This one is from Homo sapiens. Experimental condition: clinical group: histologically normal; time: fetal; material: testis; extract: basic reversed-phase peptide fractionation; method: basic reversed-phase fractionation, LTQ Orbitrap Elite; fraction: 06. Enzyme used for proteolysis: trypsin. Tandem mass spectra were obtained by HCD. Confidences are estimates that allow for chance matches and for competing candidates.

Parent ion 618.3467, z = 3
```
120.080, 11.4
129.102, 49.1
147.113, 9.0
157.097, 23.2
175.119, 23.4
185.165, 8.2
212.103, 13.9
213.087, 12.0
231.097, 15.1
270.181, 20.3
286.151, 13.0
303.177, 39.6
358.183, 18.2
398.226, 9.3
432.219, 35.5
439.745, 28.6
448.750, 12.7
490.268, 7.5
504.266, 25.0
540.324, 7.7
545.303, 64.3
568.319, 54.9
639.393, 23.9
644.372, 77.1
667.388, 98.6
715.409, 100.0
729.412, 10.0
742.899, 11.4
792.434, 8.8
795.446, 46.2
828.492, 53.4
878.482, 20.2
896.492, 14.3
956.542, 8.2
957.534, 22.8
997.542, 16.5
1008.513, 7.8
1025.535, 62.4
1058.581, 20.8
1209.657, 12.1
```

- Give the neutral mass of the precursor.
  (m/z − 1.00728) × 3 = 1852.018 Da.

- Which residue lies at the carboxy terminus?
  R = arginine.

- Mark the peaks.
  175.119 = y1 +R, 303.177 = y2 +Q, 432.219 = y3 +E, 545.303 = y4 +L, 644.372 = y5 +V, 715.409 = y6 +A, 828.492 = y7 +L, 957.534 = y8 +E, 1058.581 = y9 +T, 358.183 = b3 +(+43.01)-SAR, 568.319 = b5 +PL, 667.388 = b6 +V, 795.446 = b7 +Q, 398.226 = b7++, 896.492 = b8 +T, 448.750 = b8++, 1025.535 = b9 +E, 1209.657 = b11 +LA, 286.151 = y2-NH3, 878.482 = b8-H2O, 439.745 = b8-H2O++, 1008.513 = b9-NH3, 504.266 = b9-H2O++, 540.324 = a5, 639.393 = a6, 997.542 = a9, 213.087 = int(TE-H2O), 231.097 = int(TE)

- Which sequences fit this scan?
  1. (+43.01)-SARPLVQTELAVLEQR, probability 99%

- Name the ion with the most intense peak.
  The peak at m/z 715.409 comes from y6, that is, the last 6 residues (AVLEQR), charge 1+.